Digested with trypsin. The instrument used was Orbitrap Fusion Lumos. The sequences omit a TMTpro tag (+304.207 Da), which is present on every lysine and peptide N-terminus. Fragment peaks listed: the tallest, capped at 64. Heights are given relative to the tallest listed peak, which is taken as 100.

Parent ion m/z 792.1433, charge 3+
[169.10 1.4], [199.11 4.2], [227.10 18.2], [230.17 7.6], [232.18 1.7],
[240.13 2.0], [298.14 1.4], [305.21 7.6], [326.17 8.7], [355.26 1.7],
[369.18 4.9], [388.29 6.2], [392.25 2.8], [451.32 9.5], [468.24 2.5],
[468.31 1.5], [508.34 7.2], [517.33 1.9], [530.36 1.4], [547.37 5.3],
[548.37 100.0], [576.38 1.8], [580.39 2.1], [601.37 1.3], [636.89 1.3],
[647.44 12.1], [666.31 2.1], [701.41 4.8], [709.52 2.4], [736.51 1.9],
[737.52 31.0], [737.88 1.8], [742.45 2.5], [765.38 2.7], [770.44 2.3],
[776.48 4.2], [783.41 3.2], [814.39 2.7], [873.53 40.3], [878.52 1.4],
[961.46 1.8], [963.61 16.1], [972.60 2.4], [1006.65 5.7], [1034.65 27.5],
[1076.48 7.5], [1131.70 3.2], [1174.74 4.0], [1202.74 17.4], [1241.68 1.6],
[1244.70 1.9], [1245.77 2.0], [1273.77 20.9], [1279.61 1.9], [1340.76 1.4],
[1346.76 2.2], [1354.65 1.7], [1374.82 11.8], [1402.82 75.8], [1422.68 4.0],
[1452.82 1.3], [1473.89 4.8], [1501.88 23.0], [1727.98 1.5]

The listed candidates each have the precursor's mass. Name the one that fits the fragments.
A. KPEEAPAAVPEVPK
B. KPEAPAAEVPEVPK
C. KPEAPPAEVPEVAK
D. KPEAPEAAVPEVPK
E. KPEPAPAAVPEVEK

Candidate B: KPEAPAAEVPEVPK. Matched b and y ions per candidate: 11 for A, 16 for B, 6 for C, 14 for D and 4 for E.

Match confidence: firm
Peak assignments: int(AP) 169.10 | int(PE-CO) 199.11 | int(PE) 227.10 | int(APA) 240.13 | int(PEA) 298.14 | intact tag 305.21 | int(EVP) 326.17 | int(EAPA) 369.18 | y1 451.32 | int(PAAEV) 468.24 | y2-H2O 530.36 | y2 548.37 | y3 647.44 | a1 709.52 | b1 737.52 | y4 776.48 | y5 873.53 | b3 963.61 | y6 972.60 | a4 1006.65 | b4 1034.65 | b5 1131.70 | a6 1174.74 | b6 1202.74 | a7 1245.77 | b7 1273.77 | y10 1340.76 | a8 1374.82 | b8 1402.82 | a9 1473.89 | b9 1501.88 | b11 1727.98